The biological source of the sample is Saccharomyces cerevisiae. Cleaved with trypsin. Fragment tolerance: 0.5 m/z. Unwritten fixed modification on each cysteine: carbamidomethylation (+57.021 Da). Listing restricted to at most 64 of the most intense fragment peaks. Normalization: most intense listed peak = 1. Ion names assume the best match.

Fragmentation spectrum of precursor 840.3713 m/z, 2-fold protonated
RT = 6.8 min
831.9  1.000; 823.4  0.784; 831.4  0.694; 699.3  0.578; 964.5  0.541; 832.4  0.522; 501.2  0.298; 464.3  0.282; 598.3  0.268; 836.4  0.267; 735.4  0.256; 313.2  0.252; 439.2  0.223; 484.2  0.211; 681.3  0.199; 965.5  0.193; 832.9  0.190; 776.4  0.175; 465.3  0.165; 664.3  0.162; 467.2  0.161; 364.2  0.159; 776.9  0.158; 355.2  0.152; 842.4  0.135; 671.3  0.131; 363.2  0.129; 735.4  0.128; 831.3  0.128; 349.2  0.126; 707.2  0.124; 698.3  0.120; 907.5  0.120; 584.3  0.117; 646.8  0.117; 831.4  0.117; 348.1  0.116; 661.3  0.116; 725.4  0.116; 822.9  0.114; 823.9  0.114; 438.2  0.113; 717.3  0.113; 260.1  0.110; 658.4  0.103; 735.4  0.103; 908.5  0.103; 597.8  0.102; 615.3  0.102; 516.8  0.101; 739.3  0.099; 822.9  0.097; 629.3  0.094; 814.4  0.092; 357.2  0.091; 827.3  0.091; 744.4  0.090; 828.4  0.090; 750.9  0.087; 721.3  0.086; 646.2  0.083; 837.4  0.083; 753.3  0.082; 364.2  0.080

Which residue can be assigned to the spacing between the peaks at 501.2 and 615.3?
Observed difference: 114.1. Matching residue: asparagine (N). Residue mass: 114.0.

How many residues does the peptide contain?
A total of 16 residues.

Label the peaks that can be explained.
y3+ +SEK 363.2, y4+ +T 464.3, y6+ +AE 664.3, y7+ +A 735.4, y8+ +T 836.4, y9+ +A 907.5, y10+ +G 964.5, y15++ 776.4, b4+ 501.2, b5+ +N 615.3, b3-NH3+ 355.2, b4-NH3+ 484.2, b5-NH3+ 598.3, b6-H2O+ 698.3, b6-NH3+ 699.3, b8-NH3+ 827.3, precursor-H2O++ 831.4, y8+ isotope 837.4, y10+ isotope 965.5

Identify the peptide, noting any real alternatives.
QNEENTGATAAETSEK
Confidence: 99%

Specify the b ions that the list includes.
b4 and b5.

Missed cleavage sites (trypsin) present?
No, none.

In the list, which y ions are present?
y3, y4, y6, y7, y8, y9, y10 and y15.